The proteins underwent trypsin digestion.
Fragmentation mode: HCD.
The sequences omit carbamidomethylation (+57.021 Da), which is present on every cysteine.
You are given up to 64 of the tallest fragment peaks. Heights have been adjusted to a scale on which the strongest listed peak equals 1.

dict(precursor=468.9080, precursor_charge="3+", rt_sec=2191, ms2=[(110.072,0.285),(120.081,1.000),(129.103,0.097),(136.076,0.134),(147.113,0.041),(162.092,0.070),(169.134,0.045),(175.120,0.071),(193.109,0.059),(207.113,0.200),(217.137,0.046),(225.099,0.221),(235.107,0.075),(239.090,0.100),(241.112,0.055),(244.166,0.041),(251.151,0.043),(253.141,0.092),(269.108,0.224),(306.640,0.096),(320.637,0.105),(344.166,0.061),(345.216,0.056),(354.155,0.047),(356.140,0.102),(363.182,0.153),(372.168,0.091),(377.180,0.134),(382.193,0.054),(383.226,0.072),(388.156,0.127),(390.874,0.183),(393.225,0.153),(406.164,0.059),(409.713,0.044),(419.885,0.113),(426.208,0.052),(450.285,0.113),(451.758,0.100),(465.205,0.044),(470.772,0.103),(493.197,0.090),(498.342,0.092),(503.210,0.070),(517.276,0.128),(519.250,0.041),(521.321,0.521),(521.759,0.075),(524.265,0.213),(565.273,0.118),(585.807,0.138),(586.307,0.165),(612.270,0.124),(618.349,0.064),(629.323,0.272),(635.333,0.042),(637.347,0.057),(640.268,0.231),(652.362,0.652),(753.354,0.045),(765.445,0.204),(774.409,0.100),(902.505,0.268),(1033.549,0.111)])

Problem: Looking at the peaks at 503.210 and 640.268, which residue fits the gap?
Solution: The residue matching the gap of 137.058 is histidine (H), residue mass 137.059.

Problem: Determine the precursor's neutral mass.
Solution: Using (m/z − 1.00728) × 3, the mass is 1403.702 Da.

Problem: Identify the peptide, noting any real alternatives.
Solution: FSHMHLMAFRK, 99%

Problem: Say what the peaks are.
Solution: 110.072 [Imm-H]; 120.081 [Imm-F]; 129.103 [y1-H2O]; 147.113 [y1]; 207.113 [a2]; 225.099 [int SH]; 235.107 [b2]; 241.112 [int HM-CO]; 251.151 [int HL]; 269.108 [int HM]; 320.637 [b5^2]; 354.155 [b3-H2O]; 356.140 [int SHM]; 372.168 [b3]; 377.180 [b6^2]; 382.193 [int MHL]; 383.226 [y6^2]; 390.874 [y9^3]; 406.164 [int HMH]; 419.885 [y10^3]; 450.285 [y3]; 451.758 [y7^2]; 493.197 [int SHMH]; 503.210 [b4]; 517.276 [y8^2]; 519.250 [int HMHL]; 521.321 [y4]; 585.807 [y9^2]; 586.307 [y9^2 13C]; 612.270 [a5]; 629.323 [y10^2]; 635.333 [y5-NH3]; 640.268 [b5]; 652.362 [y5]; 753.354 [b6]; 765.445 [y6]; 902.505 [y7]; 1033.549 [y8]